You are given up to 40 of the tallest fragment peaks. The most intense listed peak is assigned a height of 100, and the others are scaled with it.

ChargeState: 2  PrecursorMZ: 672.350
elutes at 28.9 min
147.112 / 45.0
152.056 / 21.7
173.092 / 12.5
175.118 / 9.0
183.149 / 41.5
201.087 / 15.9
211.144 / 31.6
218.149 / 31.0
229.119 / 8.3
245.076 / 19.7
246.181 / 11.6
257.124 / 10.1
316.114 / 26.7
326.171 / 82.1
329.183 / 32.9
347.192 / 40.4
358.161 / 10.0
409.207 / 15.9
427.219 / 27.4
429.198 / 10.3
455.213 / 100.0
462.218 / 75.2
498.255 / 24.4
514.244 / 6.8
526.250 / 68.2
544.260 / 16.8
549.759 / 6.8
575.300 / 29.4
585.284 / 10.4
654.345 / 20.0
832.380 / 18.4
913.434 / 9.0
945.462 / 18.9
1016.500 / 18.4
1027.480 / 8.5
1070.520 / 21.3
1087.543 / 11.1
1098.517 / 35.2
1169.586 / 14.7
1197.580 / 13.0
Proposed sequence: AEQADRIENAVK [90%]
Chemical formula: C55H94N18O21; Calculated mass: 1342.6841 Da; Share of listed intensity explained: 19%; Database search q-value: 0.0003; From protein: 3-isopropylmalate dehydrogenase (leuB, Q1LKH7); Residues: 311-322; Taxon: Cupriavidus metallidurans; Observed mass: 1342.685 Da; Residues whose order the peaks leave open: A1-E2, Q3-E8
Assigned peaks:
147.11 y1
173.09 a2
201.09 b2
246.18 y2
514.24 b9^2
549.76 b10^2
913.43 b8
1027.48 b9
1070.52 a10
1098.52 b10
1169.59 a11
1197.58 b11
Likely interfering peptide: AGQAALEEQAAER, charge 2, m/z 672.33; its peaks: y1 175.12, b3 257.12, y7 832.38, y8 945.46, y9 1016.50, y10 1087.54

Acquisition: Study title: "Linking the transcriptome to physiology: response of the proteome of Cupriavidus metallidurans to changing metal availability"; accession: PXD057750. The sample is from Cupriavidus metallidurans CH34. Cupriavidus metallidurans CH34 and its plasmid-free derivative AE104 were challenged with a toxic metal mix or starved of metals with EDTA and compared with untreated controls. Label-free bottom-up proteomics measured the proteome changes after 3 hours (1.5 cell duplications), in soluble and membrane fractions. The sample: medium: Tris-buffered mineral salt medium with sodium gluconate. Proteins were subjected to digestion with trypsin. Measured on Orbitrap Exploris 480 (HCD).